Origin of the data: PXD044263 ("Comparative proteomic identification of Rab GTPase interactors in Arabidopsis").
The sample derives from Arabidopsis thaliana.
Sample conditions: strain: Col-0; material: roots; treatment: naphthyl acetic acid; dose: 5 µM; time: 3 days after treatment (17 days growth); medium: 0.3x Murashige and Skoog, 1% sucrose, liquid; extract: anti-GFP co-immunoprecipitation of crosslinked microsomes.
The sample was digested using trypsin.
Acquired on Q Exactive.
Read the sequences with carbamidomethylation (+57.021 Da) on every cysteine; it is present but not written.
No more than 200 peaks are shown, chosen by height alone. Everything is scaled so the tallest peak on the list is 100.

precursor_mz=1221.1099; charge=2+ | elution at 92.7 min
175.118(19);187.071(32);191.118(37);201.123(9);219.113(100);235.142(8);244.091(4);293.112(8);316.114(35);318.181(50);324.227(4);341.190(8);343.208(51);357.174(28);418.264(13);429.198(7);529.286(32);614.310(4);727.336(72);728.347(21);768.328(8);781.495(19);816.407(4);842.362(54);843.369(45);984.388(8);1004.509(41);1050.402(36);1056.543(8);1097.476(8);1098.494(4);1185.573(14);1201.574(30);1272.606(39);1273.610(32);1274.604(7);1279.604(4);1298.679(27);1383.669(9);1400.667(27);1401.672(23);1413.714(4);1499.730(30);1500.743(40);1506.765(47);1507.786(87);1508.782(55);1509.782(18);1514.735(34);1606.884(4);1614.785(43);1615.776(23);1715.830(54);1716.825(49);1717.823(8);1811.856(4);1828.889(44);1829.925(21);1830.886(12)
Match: AFVYEGFLTDLECDHLISLAK
ID confidence: 0.90
Lower-ranked matches: none
Molecular formula: C112H169N25O34S
Intensity explained: 20%
Cleavages seen: 9 of 20
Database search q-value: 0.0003
Precursor neutral mass: 2440.205 Da
Order taken from the database: A1-F2, Y4-L8, C13-D14, H15-I17, S18-K21
What each peak is: 219.113 b2+, 318.181 b3+, 191.118 a2+, 1514.735 y13+, 1298.679 y11+, 781.495 y7+, 1185.573 y10+, 418.264 y4+, 201.123 y2-NH3+, 1056.543 y9+, 1413.714 y12+